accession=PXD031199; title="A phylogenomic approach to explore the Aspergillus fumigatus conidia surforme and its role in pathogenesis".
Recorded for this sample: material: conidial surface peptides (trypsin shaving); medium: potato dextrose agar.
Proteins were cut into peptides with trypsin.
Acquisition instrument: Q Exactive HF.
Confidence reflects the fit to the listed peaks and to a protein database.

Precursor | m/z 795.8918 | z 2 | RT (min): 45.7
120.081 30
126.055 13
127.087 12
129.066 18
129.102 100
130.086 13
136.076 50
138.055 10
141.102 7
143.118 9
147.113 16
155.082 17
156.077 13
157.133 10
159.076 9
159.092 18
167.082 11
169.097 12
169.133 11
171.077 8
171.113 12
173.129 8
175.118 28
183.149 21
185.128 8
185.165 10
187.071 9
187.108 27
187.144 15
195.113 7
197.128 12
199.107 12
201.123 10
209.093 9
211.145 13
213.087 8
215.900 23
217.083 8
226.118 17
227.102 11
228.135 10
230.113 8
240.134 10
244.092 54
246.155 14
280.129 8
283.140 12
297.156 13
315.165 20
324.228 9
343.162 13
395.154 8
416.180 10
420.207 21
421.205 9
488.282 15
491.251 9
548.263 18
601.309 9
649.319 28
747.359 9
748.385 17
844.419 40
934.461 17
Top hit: GADVQSVWVTGASGEK, 99%
Modifications: none
Calculated mass: 1589.7686 Da
Error: +0.3 ppm
Bond coverage: 10 of 15
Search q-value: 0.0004
Neutral mass: 1589.769 Da
Stretches of unproven order: G1-A2, Q5-V7, S13-E15
Interpreted peaks: 129.066 b2, 129.102 y1-H2O, 130.086 y1-NH3, 147.113 y1, 159.092 immonium W, 230.113 int(TGA), 244.092 b3, 315.165 y3-H2O, 343.162 b4, 420.207 y4, 491.251 y5, 548.263 y6, 649.319 y7, 748.385 y8, 934.461 y9